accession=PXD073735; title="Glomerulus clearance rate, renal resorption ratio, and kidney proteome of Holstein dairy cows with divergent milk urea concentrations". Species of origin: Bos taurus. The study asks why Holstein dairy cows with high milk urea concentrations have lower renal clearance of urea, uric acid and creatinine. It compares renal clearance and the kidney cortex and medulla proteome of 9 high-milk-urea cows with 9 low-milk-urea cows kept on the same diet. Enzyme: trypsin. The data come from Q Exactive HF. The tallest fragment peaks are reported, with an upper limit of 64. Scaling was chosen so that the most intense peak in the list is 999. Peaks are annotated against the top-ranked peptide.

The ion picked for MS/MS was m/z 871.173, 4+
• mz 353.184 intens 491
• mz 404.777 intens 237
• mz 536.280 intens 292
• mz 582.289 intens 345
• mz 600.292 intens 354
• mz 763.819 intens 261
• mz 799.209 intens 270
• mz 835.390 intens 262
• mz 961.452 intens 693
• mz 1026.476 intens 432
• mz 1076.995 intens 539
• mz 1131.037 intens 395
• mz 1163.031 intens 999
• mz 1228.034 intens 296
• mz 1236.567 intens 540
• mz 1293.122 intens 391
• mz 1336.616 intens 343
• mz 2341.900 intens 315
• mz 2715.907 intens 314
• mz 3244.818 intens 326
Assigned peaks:
y18²⁺	1026.476
y19²⁺ +T	1076.995
y21²⁺ +GD	1163.031
y22²⁺ +F	1236.567
y23²⁺ +L	1293.122
y24²⁺ +S	1336.616
y26³⁺ +PL	961.452
b6	600.292
y22-NH3²⁺	1228.034
b3-H2O	353.184
b6-H2O	582.289
Proposed peptide: ELQAGTPLSLFGDTYESQVM(+15.99)VH(+15.99)GQGSSEGLRR
P(correct): 0.30
Measured neutral mass: 3480.663 Da